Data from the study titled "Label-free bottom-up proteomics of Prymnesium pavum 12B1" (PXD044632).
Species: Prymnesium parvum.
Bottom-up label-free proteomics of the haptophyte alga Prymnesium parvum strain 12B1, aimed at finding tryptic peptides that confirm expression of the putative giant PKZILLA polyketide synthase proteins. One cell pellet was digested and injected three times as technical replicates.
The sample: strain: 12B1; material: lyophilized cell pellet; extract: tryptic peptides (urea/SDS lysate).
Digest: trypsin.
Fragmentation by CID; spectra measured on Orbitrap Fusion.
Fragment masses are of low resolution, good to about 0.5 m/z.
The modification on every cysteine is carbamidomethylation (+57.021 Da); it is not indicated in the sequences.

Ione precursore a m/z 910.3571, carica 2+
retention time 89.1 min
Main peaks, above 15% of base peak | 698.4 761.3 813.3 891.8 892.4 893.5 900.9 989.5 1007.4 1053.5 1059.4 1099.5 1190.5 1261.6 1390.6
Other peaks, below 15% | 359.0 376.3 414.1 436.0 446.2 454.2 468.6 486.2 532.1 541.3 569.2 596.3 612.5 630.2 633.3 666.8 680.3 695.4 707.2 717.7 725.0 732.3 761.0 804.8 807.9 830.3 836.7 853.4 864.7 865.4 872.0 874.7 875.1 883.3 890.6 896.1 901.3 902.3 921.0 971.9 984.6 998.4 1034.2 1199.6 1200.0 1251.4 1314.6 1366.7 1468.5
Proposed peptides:
1) AAGDDEAMFVDEDFCK - very strong
Monoisotopic mass: 1818.7077 Da | Mass error: -4.4 ppm | Share of listed intensity explained: 48% | Bonds covered: 9 of 15 | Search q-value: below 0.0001
Assigned peaks: 813.3: y6, 1190.5: y9, 1059.4: y8, 1261.6: y10, 761.3: b8, 698.4: y5, 1007.4: b10, 1390.6: y11, 989.5: b10-H2O, 541.3: b6-H2O, 454.2: y3, 569.2: y4, 1251.4: b12, 1366.7: b13, 901.3: precursor-H2O^2, 630.2: b7, 875.1: y15^2, 680.3: y5-H2O, 612.5: b7-H2O